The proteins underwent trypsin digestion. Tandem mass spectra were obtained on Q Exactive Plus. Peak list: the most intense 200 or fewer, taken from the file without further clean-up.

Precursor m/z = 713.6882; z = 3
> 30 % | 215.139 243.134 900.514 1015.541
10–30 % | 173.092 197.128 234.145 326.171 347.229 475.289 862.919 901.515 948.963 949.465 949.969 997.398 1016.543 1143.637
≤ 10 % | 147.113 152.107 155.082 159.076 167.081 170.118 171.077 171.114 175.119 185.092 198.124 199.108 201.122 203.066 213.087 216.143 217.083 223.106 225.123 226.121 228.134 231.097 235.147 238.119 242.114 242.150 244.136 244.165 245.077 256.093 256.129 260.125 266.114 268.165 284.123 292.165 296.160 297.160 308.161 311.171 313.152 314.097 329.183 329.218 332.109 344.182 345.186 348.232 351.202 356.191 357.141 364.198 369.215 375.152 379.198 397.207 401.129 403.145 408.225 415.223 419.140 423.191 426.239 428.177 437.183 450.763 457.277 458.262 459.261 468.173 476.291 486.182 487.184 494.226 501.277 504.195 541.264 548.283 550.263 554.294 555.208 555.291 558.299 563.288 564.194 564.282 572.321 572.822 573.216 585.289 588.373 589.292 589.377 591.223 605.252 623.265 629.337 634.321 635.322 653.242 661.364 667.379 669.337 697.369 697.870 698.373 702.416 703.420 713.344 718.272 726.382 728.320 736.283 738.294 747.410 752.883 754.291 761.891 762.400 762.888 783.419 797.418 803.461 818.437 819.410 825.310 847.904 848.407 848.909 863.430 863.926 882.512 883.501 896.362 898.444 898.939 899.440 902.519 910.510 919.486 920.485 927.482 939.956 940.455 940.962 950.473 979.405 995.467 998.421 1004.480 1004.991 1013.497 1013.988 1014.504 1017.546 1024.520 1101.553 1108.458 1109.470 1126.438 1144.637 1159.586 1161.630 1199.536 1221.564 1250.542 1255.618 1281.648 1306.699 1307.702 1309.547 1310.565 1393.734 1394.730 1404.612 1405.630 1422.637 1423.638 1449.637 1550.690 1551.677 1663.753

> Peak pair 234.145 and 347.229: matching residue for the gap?
It works out to 113.084, which fits leucine or isoleucine (L/I) (residue mass 113.084).

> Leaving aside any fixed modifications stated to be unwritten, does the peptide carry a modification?
Yes, the following: deamidation on Q2.

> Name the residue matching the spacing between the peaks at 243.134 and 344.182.
Here the gap is 101.048, a match for threonine (T) with its residue mass of 101.048.

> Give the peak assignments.
147.113 -> y1 +K; 234.145 -> y2 +S; 347.229 -> y3 +L; 475.289 -> y4 +Q; 588.373 -> y5 +I; 702.416 -> y6 +N; 803.461 -> y7 +T; 900.514 -> y8 +P; 450.763 -> y8++; 1015.541 -> y9 +D; 1143.637 -> y10 +K; 572.321 -> y10++; 1306.699 -> y11 +Y; 1393.734 -> y12 +S; 697.369 -> y12++; 761.891 -> y13++ +E; 819.410 -> y14++ +D; 862.919 -> y15++ +S; 898.444 -> y16++ +A; 948.963 -> y17++ +T; 243.134 -> b2 +LQ[Deamidated]; 344.182 -> b3 +T; 415.223 -> b4 +A; 1551.677 -> b14; 329.218 -> y3-H2O; 457.277 -> y4-H2O; 458.262 -> y4-NH3; 882.512 -> y8-H2O; 752.883 -> y13-H2O++; 939.956 -> y17-H2O++; 1004.480 -> y18-H2O++; 225.123 -> b2-H2O; 326.171 -> b3-H2O; 397.207 -> b4-H2O; 215.139 -> a2; 155.082 -> internal TA-H2O; 159.076 -> internal AS; 171.114 -> internal PT-CO; 173.092 -> internal TA; 185.092 -> internal DP-CO; 199.108 -> internal PT; 201.122 -> internal LS; 203.066 -> internal SD; 213.087 -> internal DP; 217.083 -> internal ES; 228.134 -> internal NI; 231.097 -> internal Q[Deamidated]T; 242.114 -> internal TAS-H2O; 242.150 -> internal IQ; 245.077 -> internal DE; 260.125 -> internal TAS; 292.165 -> internal YK; 311.171 -> internal TNI-H2O; 313.152 -> internal PTN; 314.097 -> internal SDE-H2O; 329.183 -> internal TNI; 332.109 -> internal SDE; 356.191 -> internal NIQ; 375.152 -> internal TASD; 379.198 -> internal SYK; 403.145 -> internal ASDE; 419.140 -> internal SDES; 428.177 -> internal DPTN; 494.226 -> internal SYKD; 554.294 -> internal PTNIQ; 667.379 -> internal PTNIQL; 216.143 -> a2 iso1; 235.147 -> y2 iso1; 244.136 -> b2 iso1; 345.186 -> b3 iso1; 348.232 -> y3 iso1; 476.291 -> y4 iso1; 572.822 -> y10++ iso1; 589.377 -> y5 iso1; 697.870 -> y12++ iso1; 698.373 -> y12++ iso2; 703.420 -> y6 iso1; 898.939 -> y16++ iso1; 899.440 -> y16++ iso2; 901.515 -> y8 iso1; 902.519 -> y8 iso2; 940.455 -> y17-H2O++ iso1; 940.962 -> y17-H2O++ iso2; 949.465 -> y17++ iso1; 949.969 -> y17++ iso2; 950.473 -> y17++ iso3; 1004.991 -> y18-H2O++ iso1; 1016.543 -> y9 iso1; 1017.546 -> y9 iso2; 1144.637 -> y10 iso1; 1307.702 -> y11 iso1; 1394.730 -> y12 iso1

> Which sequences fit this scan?
LQ[Deamidated]TASDESYKDPTNIQLSK
Assignment confidence: firm, 98%
Next best: -

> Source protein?
Spectrin alpha chain, non-erythrocytic 1 (Sptan1, A3KGU9), residues 1571 to 1589.

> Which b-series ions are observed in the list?
b2, b3, b4 and b14.

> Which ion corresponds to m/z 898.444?
What appears at m/z 898.444 is y16++, namely the last 16 residues (ASDESYKDPTNIQLSK), charge 2+.